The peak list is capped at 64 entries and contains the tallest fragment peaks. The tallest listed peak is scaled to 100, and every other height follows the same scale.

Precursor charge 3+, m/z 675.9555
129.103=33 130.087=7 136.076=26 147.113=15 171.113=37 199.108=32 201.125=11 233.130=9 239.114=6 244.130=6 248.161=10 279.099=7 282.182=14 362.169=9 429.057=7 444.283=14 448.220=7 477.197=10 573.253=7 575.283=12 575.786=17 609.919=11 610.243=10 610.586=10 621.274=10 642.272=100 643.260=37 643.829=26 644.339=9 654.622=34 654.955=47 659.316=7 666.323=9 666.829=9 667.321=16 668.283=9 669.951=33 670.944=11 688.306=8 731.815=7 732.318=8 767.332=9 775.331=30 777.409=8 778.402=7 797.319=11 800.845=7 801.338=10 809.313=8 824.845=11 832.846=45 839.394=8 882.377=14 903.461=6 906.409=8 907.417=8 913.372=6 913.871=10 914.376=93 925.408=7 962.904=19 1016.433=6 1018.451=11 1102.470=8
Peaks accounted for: 129.103 -> y1-H2O; 130.087 -> y1-NH3; 136.076 -> imm(Y); 147.113 -> y1; 171.113 -> a2; 199.108 -> b2; 362.169 -> b3; 477.197 -> b4; 609.919 -> y15+++; 642.272 -> y16+++; 654.622 -> prec-CH4SO+++; 654.955 -> prec-CH4SO+++ iso1; 668.283 -> y5; 669.951 -> prec-H2O+++; 688.306 -> y11++; 731.815 -> y12++; 732.318 -> y12++ iso1; 775.331 -> y13++; 797.319 -> y6; 800.845 -> y14-CH4SO++; 801.338 -> b14++; 832.846 -> y14++; 882.377 -> y15-CH4SO++; 914.376 -> y15++; 925.408 -> y7; 962.904 -> y16++
Putative IDs:
1. TPYDSSASYEKENEM(ox)MK	low
2. TPYDSSASYEKENEMM(ox)K	low
The doubt is over which residue is modified.
From protein: DNA-binding protein Ikaros (IKZF1, Q13422)
Species: Homo sapiens
Neutral mass: 2024.845 Da

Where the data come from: Organism: Homo sapiens. Ion dissociation was performed by HCD.